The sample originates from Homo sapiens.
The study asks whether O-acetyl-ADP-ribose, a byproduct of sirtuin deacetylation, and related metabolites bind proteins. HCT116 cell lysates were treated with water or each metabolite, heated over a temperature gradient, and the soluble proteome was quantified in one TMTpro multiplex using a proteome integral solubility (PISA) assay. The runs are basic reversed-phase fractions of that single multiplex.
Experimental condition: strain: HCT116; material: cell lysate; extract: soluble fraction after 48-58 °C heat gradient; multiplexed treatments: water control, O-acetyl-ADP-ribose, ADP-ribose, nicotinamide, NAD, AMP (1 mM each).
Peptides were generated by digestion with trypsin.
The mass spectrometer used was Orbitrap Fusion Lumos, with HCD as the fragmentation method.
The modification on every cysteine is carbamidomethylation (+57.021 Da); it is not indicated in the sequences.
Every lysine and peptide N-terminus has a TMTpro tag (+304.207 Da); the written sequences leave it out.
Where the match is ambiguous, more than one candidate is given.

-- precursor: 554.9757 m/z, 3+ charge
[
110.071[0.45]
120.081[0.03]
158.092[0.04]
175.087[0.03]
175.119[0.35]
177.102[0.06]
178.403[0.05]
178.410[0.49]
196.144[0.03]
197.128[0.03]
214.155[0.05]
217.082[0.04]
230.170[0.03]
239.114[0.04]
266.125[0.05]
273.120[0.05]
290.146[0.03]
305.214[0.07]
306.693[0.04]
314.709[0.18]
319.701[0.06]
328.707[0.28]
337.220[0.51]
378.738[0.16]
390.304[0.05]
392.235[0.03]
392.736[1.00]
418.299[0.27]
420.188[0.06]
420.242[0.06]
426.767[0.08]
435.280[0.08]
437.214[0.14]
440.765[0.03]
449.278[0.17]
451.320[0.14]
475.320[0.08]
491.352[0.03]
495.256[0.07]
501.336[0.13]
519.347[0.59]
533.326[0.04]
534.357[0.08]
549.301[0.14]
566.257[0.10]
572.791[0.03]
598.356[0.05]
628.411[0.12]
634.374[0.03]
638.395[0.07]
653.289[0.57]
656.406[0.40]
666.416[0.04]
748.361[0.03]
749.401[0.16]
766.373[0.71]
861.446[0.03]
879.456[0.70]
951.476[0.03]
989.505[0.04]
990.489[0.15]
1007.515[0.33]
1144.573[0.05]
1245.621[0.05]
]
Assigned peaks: y1+ +R at 175.119, y2+ +D at 290.146, y3+ +F at 437.214, y4+ +E at 566.257, y5+ +S at 653.289, y6+ +L at 766.373, y7+ +L at 879.456, y8+ +Q at 1007.515, y9+ +H at 1144.573, y9++ at 572.791, y10+ +T at 1245.621, b1+ +L at 418.299, b2+ +T at 519.347, b3+ +H at 656.406, b3++ at 328.707, b4++ +Q at 392.736, b5++ +L at 449.278, y1-NH3+ at 158.092, y2-NH3+ at 273.120, y3-NH3+ at 420.188, y6-H2O+ at 748.361, y7-H2O+ at 861.446, y8-H2O+ at 989.505, y8-NH3+ at 990.489, y8-H2O++ at 495.256, b2-H2O+ at 501.336, b3-H2O+ at 638.395, b3-H2O++ at 319.701, b5-NH3++ at 440.765, a1+ at 390.304, a2+ at 491.352, a3+ at 628.411, parent-NH3+++ at 549.301, internal-SE at 217.082, internal-TH at 239.114, internal-HQ at 266.125, imm(H) at 110.071, imm(F) at 120.081, tag ion at 305.214
Best match: LTHQLLSEFDR
Estimated confidence: 99%
Other possibilities: none
Chemical formula: C68[13C]7H120N18[15N]2O22; Calculated monoisotopic mass: 1661.9062 Da; Mass error: -0.5 ppm; Share of listed intensity explained: 75%; Protein match: Protein N-terminal asparagine amidohydrolase (NTAN1, Q96AB6); Species: Homo sapiens; Precursor neutral mass: 1661.905 Da; Order not fixed by the main ion series: none